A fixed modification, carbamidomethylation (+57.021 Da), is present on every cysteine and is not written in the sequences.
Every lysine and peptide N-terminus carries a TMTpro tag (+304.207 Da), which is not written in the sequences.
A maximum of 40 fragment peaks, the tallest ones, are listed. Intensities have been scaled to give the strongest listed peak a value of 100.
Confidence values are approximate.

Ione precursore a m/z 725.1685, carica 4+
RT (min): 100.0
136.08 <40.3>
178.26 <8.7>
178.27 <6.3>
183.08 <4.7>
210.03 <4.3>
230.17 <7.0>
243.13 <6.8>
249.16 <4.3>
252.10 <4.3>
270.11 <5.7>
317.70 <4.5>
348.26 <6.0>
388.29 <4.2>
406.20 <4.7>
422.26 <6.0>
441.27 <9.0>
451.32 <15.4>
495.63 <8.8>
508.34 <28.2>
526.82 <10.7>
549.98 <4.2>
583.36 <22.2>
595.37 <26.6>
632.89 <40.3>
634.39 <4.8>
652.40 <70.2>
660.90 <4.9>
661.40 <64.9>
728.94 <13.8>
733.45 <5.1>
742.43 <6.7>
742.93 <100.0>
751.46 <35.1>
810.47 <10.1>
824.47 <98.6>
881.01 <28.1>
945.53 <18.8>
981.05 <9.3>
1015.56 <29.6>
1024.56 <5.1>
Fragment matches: 451.32 (y1 +K); 508.34 (y2 +G); 595.37 (y3 +S); 652.40 (y4 +G); 751.46 (y5 +V); 526.82 (b4^2+); 583.36 (b5^2+ +L); 632.89 (b6^2+ +V); 661.40 (b7^2+ +G); 742.93 (b8^2+ +Y); 824.47 (b9^2+ +Y); 881.01 (b10^2+ +I); 945.53 (b11^2+ +E); 981.05 (b12^2+ +A); 1024.56 (b13^2+ +S); 634.39 (y4-18); 317.70 (y4-18^2+); 733.45 (y5-18); 1015.56 (b13-18^2+); 243.13 (EL internal); 406.20 (YIE internal); 136.08 (immonium Y)
Likeliest peptide: DAKELVGYYIEASVVGSGK (confidence 0.99)
Calculated mass: 2896.6368 Da
Share of listed intensity explained: 85%
Bond coverage: 15 of 18
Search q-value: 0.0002
Protein match: Myomesin-1 (Myom1, Q62234)
Taxon: Mus musculus
Neutral mass: 2896.645 Da
Order not shown by the fragments: D1-E4

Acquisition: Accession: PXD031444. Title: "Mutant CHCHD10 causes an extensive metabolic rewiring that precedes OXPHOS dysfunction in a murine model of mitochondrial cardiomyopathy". Source species: Mus musculus. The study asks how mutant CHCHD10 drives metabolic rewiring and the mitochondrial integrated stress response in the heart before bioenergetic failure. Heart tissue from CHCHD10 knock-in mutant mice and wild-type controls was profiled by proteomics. Sample conditions: material: heart. Proteins were cut into peptides with trypsin. Fragment spectra were generated by HCD and measured on Orbitrap Fusion Lumos.